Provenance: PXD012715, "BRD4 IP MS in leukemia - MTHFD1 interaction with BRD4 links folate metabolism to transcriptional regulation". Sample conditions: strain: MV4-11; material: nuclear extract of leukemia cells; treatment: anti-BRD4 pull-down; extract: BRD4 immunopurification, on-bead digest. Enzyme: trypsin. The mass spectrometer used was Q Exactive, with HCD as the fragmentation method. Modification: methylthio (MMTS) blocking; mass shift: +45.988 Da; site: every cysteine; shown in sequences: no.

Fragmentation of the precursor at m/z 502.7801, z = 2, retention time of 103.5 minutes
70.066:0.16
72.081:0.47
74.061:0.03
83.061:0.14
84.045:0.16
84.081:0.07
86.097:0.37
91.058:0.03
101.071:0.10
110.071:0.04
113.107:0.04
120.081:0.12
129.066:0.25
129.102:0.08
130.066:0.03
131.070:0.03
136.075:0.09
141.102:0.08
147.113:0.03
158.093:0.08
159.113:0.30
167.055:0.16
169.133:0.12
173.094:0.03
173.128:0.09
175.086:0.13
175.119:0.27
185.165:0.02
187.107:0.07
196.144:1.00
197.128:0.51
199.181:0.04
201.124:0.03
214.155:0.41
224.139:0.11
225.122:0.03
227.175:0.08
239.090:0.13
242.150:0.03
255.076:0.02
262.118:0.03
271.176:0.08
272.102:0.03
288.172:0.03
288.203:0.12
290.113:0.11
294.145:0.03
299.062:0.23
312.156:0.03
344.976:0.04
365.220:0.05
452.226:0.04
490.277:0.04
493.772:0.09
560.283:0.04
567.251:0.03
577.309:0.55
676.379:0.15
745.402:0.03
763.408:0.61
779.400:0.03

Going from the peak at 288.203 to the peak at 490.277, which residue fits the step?
Peak-to-peak difference 202.074; matches tryptophan (W) with oxidation, residue mass 202.074.

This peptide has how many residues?
Residue count: 8.

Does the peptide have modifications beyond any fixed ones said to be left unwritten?
Yes, list oxidation on W6.

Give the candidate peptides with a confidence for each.
1. QISVSW[+15.9949]LR: 0.90

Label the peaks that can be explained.
72.081: imm V
84.045: imm Q-NH3
86.097: imm L/I
101.071: a1
158.093: y1-NH3
159.113: int. SV-CO
173.128: int. IS-CO
175.119: y1
187.107: int. SV
201.124: int. IS
214.155: a2
224.139: b2-H2O
225.122: b2-NH3
242.150: b2
262.118: int. SW[+15.9949]-CO
271.176: y2-NH3
272.102: int. SW[+15.9949]-H2O
288.203: y2
290.113: int. SW[+15.9949]
312.156: b3-NH3
490.277: y3
493.772: precursor-H2O²⁺
560.283: y4-NH3
577.309: y4
676.379: y5
745.402: y6-H2O
763.408: y6

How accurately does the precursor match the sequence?
The m/z calculates to 502.7798, so the error is +0.6 ppm.

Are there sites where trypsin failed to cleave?
None.

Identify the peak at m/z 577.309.
Peak at m/z 577.309, assigned y4: the last 4 residues (SWLR), charge 1+.